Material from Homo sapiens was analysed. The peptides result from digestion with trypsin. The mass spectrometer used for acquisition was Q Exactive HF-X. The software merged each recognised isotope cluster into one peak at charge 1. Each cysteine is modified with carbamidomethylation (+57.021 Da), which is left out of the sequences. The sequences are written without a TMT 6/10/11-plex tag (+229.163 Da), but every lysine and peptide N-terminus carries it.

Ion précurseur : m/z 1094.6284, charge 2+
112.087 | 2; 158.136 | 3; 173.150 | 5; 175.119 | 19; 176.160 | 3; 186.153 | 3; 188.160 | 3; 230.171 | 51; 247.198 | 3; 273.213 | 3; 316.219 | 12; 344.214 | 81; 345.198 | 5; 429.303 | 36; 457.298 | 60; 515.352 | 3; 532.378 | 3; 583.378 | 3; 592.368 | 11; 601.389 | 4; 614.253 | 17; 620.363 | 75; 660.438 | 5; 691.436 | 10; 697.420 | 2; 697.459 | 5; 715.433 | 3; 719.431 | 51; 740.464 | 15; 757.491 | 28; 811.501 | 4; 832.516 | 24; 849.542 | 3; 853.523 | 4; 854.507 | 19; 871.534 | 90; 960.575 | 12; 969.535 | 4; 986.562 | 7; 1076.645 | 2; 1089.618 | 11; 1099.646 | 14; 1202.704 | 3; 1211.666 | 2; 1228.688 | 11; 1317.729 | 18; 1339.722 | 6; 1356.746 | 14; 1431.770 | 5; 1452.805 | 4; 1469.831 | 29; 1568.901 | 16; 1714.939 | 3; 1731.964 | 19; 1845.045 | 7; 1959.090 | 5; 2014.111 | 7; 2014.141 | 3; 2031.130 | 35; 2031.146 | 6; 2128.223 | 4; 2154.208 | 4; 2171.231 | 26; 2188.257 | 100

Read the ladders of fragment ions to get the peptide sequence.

Taking the precursor at m/z 1094.6284 with its charge of 2+, we get a neutral mass of 2187.242 Da.

For the y series, read from the C-terminus and start from water plus a proton (19.018):
y1 175.119: +156.101 = R
y2 532.378: +357.259 = K(+229.16)
y(n) 660.438: +128.060 = a gap consistent with Q, or A + G
y(n) 757.491: +97.053 = P
y(n) 871.534: +114.043 = N
y(n) 986.562: +115.028 = D
y(n) 1099.646: +113.084 = L/I
y(n) 1228.688: +129.042 = E
y(n) 1356.746: +128.058 = Q
y(n) 1469.831: +113.085 = L/I
y(n) 1568.901: +99.070 = V
y(n) 1731.964: +163.063 = Y
y(n) 1845.045: +113.081 = L/I
Intact peptide (MH+) less the final y ion: 343.20 = N with the terminal +229.16

Start at 1.007 (a proton) and follow the b series from the N-terminus:
b1 344.214: +343.207 = N with the terminal +229.16
b2 457.298: +113.084 = L/I
b3 620.363: +163.065 = Y
b4 719.431: +99.068 = V
b5 832.516: +113.085 = L/I
b6 960.575: +128.059 = Q
b7 1089.618: +129.043 = E
b8 1202.704: +113.086 = L/I
b9 1317.729: +115.025 = D
b10 1431.770: +114.041 = N
b(n) 2014.141: +582.371 = a gap of unknown composition
(MH+ - H2O) less the final b ion: 156.10 = R

The steps fix NLYVLQELDNP(128.060 Da)KR, where a mass stands for residues that they leave open. Each L may be isoleucine.

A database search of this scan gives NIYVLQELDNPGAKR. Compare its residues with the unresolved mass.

The gap of 128.060 is GA, calculated 128.059.
Whole peptide: calculated 2187.242 Da, measured 2187.242.

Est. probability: 0.99
Assignments: imm. R-NH3 at 112.087 | y1 at 175.119 | whole tag at 230.171 | a1 at 316.219 | b1 at 344.214 | a2 at 429.303 | b2 at 457.298 | y2-NH3 at 515.352 | y2 at 532.378 | int. PGAK at 583.378 | a3 at 592.368 | b3 at 620.363 | y4 at 660.438 | a4 at 691.436 | b4 at 719.431 | y5-NH3 at 740.464 | y5 at 757.491 | b5 at 832.516 | y6-NH3 at 854.507 | y6 at 871.534 | b6 at 960.575 | y7-NH3 at 969.535 | y7 at 986.562 | b7 at 1089.618 | y8 at 1099.646 | b8 at 1202.704 | y9-NH3 at 1211.666 | y9 at 1228.688 | b9 at 1317.729 | y10-NH3 at 1339.722 | y10 at 1356.746 | b10 at 1431.770 | y11-NH3 at 1452.805 | y11 at 1469.831 | y12 at 1568.901 | y13-NH3 at 1714.939 | y13 at 1731.964 | y14 at 1845.045 | b14 at 2014.141 | parent at 2188.257